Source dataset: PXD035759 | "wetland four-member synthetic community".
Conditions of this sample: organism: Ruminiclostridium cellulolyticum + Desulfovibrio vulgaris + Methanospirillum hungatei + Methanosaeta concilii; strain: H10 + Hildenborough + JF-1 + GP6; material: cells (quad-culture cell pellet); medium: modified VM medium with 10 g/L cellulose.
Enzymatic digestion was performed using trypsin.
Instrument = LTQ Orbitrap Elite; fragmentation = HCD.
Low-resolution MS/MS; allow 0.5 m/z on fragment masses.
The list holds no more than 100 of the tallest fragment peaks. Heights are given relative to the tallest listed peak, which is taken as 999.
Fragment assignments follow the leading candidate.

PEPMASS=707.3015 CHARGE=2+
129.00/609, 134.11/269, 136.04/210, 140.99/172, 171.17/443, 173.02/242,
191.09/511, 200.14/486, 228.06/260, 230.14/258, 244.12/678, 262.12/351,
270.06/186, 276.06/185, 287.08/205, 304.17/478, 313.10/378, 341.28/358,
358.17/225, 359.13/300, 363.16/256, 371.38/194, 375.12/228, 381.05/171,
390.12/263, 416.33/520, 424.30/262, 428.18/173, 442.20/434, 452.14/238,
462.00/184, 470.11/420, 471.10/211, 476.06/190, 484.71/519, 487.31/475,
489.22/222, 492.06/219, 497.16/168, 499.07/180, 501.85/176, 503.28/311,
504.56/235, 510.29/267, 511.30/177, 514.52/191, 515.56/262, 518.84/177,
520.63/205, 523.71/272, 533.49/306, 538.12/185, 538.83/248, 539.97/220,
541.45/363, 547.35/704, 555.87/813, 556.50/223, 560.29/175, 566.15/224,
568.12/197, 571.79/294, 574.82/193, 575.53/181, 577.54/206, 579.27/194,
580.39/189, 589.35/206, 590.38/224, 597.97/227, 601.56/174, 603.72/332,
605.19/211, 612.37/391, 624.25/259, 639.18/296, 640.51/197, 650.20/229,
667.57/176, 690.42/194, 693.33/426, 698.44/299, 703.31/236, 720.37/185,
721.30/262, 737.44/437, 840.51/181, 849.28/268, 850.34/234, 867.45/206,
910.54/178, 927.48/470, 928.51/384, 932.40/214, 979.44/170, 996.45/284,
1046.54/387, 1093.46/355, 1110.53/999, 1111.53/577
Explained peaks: b(2) (129.00) | y(1) (134.11) | y(2) (191.09) | b(3) (244.12) | y(3) (304.17) | b(4) (358.17) | b(5) (487.31) | b(10)^2+ (555.87) | b(11)^2+ (612.37) | y(6) (693.33) | precursor-H2O^2+ (698.44) | b(7)-H2O (703.31) | b(7) (721.30) | y(7) (840.51) | b(8) (849.28) | y(8) (927.48) | b(9)-NH3 (979.44) | b(9) (996.45) | b(10) (1110.53) | b(10) iso1 (1111.53)
Leading candidate: AGDNESM[Oxidation]KFNIGD, 99%
Formula: C57H88N16O24S | Precursor error: +0.5 ppm | Cleavages seen: 11 of 12 | Protein match: Glucanase (Ccel_0732, B8I7V4) | Position in protein: 297-309 | Order not shown by the fragments: A1-G2